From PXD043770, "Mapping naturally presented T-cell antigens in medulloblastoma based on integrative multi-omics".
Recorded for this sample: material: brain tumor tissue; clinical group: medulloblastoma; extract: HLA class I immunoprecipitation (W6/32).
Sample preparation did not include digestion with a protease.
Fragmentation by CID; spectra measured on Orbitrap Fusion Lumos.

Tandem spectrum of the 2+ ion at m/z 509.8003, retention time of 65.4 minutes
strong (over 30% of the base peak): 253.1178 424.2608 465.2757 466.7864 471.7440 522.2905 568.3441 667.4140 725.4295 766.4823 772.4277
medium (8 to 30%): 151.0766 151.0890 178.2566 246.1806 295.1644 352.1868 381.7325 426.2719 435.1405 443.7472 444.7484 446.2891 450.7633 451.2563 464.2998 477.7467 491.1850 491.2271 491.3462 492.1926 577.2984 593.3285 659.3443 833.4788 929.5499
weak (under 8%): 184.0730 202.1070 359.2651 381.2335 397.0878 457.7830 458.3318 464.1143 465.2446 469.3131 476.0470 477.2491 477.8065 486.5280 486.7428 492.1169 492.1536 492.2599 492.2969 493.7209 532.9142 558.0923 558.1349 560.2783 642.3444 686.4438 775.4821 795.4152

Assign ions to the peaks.
* 253.1178 = y2
* 352.1868 = y3
* 451.2563 = y4
* 522.2905 = y5
* 593.3285 = y6
* 426.2719 = b5
* 568.3441 = b7
* 667.4140 = b8
* 766.4823 = b9
* 929.5499 = b10

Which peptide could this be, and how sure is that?
VLAAAAAVVYA - very high, 99%

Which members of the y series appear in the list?
y2, y3, y4, y5 and y6.

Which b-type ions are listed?
b5, b7, b8, b9 and b10.

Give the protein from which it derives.
Ciliary neurotrophic factor receptor subunit alpha (CNTFR, P26992), residues 12 to 22.

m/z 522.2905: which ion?
m/z 522.2905 represents y5, namely the last 5 residues (AVVYA), charge 1+.